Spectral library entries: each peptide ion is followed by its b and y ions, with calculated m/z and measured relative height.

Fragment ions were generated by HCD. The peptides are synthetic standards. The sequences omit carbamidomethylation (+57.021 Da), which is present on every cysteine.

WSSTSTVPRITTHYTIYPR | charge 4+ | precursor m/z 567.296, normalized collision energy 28
175.119|0.059 = y1
272.172|0.061 = y2
274.119|0.172 = b2
406.719|0.054 = y6++
435.235|0.139 = y3
475.248|0.108 = y7++
506.612|0.072 = y12+++
539.635|0.110 = y13+++
548.319|0.247 = y4
558.296|0.028 = b10++
573.318|0.174 = y14+++
602.328|0.349 = y15+++
636.011|0.495 = y16+++
649.367|0.721 = y5
659.344|0.196 = b12++
665.022|1.000 = y17+++
694.032|0.981 = y18+++
759.415|0.455 = y12++
808.949|0.176 = y13++
812.430|0.379 = y6
859.473|0.182 = y14++
902.989|0.465 = y15++
953.513|0.133 = y16++

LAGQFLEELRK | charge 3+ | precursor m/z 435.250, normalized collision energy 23
147.113|0.008 = y1
185.128|0.134 = b2
242.150|0.005 = b3
273.174|0.005 = y4++
303.214|0.007 = y2
337.695|0.006 = y5++
370.208|0.008 = b4
394.237|0.007 = y6++
416.298|0.014 = y3
467.771|0.057 = y7++
517.277|0.027 = b5
531.801|0.021 = y8++
545.341|0.033 = y4
560.311|1.000 = y9++
595.830|0.902 = y10++
630.361|0.004 = b6
674.383|0.070 = y5
787.467|0.032 = y6
934.536|0.037 = y7

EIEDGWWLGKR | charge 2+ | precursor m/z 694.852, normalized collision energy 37
175.119|0.489 = y1
243.134|0.223 = b2
303.214|0.079 = y2
330.203|0.050 = y5++
360.235|0.608 = y3
372.177|0.027 = b3
423.243|0.026 = y6++
451.753|0.092 = y7++
473.319|0.532 = y4
487.203|0.011 = b4
509.267|0.066 = y8++
573.788|0.072 = y9++
630.330|0.037 = y10++
659.399|1.000 = y5
730.304|0.009 = b6
845.478|0.238 = y6
902.500|0.866 = y7
1017.526|0.623 = y8
1146.569|0.793 = y9

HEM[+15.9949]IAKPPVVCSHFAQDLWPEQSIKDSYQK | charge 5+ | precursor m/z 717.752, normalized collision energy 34
147.113|0.525 = y1
267.109|0.680 = b2
275.171|0.148 = y2
409.207|0.060 = y10+++
412.210|0.492 = b7++
414.144|0.323 = b3
438.235|0.076 = y3
501.580|0.155 = b13+++
510.271|0.170 = b9++
525.267|0.319 = y4
527.228|0.377 = b4
548.785|0.101 = y9++
574.281|0.133 = b15+++
598.265|0.673 = b5
613.307|0.142 = y10++
640.294|0.316 = y5
655.310|1.000 = b17+++
661.833|0.906 = y11++
683.336|0.181 = b12++
726.360|0.355 = b6
751.866|0.207 = b13++
754.873|0.194 = y12++
768.389|0.374 = y6
811.415|0.143 = y13++
825.400|0.152 = b14++
860.919|0.098 = b15++
881.473|0.188 = y7
921.446|0.112 = y23+++
968.505|0.224 = y8
982.461|0.183 = b17++
1039.003|0.141 = b18++
1096.563|0.132 = y9
1322.659|0.635 = y11
1352.636|0.090 = b23++
1508.738|0.082 = y12

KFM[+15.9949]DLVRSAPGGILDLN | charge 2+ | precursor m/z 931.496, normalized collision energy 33
133.061|1.000 = y1
246.145|0.525 = y2
276.171|0.247 = b2
361.172|0.108 = y3
423.206|0.086 = b3
532.781|0.138 = b9++
538.233|0.205 = b4
606.341|0.425 = y12++
638.329|0.734 = b12++
662.883|0.238 = y13++
694.871|0.483 = b13++
751.413|0.223 = b14++
798.436|0.192 = y8
808.927|0.823 = b15++

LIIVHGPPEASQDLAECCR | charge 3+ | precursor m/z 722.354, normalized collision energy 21
175.119|0.068 = y1
227.175|0.226 = b2
312.615|0.030 = y4++
335.150|0.087 = y2
340.259|0.056 = b3
348.134|0.066 = y5++
404.676|0.101 = y6++
414.261|0.009 = b8++
439.328|0.029 = b4
462.189|0.041 = y7++
478.782|0.085 = b9++
495.180|0.347 = y3
514.300|0.125 = b10++
526.218|0.137 = y8++
557.816|0.101 = b11++
569.734|0.132 = y9++
576.387|0.053 = b5
605.253|0.051 = y10++
621.846|0.121 = b12++
624.223|0.664 = y4
633.408|0.044 = b6
679.359|0.824 = b13++
695.260|1.000 = y5
718.301|0.017 = y12++
730.461|0.015 = b7
735.901|0.308 = b14++
766.827|0.034 = y13++
771.420|0.225 = b15++
795.338|0.034 = y14++
808.344|0.260 = y6
835.941|0.079 = b16++
863.867|0.035 = y15++
913.401|0.027 = y16++
923.371|0.394 = y7
956.556|0.101 = b9
969.943|0.215 = y17++
1026.485|0.019 = y18++
1027.594|0.168 = b10
1051.430|0.080 = y8
1114.625|0.093 = b11
1138.462|0.049 = y9
1209.499|0.022 = y10
1242.684|0.038 = b12
1357.711|0.079 = b13